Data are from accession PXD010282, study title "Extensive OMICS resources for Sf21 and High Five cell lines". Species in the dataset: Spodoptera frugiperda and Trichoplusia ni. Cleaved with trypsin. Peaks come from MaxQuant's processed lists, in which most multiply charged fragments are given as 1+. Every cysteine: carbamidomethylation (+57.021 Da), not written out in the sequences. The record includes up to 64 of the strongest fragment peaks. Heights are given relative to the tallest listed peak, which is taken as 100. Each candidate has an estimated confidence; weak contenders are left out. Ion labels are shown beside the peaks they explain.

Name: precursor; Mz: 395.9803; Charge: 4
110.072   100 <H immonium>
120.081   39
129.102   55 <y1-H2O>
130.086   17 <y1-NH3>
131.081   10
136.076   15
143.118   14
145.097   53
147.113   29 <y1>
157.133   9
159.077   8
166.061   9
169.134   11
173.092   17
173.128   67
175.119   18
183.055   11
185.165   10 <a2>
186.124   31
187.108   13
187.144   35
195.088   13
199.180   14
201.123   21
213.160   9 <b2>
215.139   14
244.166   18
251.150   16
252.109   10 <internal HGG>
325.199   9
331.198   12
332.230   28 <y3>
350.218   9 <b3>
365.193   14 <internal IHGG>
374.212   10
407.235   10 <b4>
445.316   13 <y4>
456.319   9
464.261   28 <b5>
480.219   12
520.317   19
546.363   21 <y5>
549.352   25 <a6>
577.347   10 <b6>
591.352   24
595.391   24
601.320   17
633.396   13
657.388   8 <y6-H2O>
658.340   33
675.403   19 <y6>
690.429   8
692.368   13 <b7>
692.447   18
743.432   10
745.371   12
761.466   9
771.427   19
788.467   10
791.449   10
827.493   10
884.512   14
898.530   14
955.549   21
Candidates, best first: {"VIHGGLDTLETIGKK": "very high"}
Calculated mass: 1579.8934 Da
Error: -0.8 ppm
Explained intensity: 35%
Bonds covered: 11 of 14